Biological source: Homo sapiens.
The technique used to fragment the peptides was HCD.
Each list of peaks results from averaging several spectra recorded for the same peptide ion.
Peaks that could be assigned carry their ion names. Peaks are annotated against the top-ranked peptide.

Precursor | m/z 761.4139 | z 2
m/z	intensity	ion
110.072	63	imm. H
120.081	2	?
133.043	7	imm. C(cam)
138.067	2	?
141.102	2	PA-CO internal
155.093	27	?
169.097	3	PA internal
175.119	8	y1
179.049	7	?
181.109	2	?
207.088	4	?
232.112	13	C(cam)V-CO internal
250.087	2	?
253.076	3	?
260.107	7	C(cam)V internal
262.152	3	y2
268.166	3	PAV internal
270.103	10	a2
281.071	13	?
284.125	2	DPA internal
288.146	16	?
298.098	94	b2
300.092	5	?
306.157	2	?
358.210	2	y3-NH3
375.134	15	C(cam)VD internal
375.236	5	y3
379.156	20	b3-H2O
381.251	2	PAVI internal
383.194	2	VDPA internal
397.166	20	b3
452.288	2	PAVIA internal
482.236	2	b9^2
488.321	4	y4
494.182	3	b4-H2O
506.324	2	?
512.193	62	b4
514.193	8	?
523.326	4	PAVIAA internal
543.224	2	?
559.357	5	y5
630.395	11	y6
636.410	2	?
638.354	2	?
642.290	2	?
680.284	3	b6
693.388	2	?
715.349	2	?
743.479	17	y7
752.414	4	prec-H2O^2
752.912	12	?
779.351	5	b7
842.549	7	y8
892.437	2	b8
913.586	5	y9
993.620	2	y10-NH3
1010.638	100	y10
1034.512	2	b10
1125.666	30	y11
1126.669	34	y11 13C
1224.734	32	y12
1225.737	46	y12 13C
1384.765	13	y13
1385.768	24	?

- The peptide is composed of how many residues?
  It has 14 residues.

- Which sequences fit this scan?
  HC(cam)VDPAVIAAIISR
Probability: 99%